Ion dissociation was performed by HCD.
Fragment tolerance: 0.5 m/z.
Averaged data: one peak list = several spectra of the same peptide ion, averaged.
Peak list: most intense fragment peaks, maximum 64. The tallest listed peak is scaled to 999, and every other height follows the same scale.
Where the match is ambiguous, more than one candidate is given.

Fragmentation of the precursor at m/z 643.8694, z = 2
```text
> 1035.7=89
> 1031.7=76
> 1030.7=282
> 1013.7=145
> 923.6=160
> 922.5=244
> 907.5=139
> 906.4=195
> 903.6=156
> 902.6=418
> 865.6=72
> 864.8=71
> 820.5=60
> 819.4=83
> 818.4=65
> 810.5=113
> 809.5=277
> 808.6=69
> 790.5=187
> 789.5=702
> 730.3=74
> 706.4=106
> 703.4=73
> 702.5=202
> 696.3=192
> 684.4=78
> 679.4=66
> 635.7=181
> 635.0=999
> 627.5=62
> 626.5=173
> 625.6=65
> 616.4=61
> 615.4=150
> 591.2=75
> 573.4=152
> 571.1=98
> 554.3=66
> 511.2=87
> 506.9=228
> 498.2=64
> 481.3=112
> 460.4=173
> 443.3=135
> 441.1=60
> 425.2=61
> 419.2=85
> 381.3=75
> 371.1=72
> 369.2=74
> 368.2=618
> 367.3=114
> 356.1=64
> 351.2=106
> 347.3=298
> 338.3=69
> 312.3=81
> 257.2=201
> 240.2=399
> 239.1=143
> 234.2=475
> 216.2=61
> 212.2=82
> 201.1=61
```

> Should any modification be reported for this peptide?
No modification to report.

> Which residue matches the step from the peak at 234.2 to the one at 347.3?
The spacing comes out at 113.1. That corresponds to leucine or isoleucine (L/I), residue mass 113.1.

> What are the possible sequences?
QQQLSELLLSK - 0.99

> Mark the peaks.
234.2  y2
347.3  y3
460.4  y4
573.4  y5
702.5  y6
789.5  y7
902.6  y8
1030.7  y9
257.2  b2
498.2  b4
216.2  y2-H2O
443.3  y4-NH3
684.4  y6-H2O
1013.7  y9-NH3
239.1  b2-H2O
240.2  b2-NH3
367.3  b3-H2O
368.2  b3-NH3
481.3  b4-NH3
696.3  b6-H2O
809.5  b7-H2O
922.5  b8-H2O
1035.7  b9-H2O
635.0  precursor-H2O++
369.2  b3-NH3 iso1
703.4  y6 iso1
790.5  y7 iso1
903.6  y8 iso1
923.6  b8-H2O iso1
1031.7  y9 iso1

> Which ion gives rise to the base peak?
The ion at m/z 635.0 is precursor-H2O++, corresponding to the whole peptide after loss of water.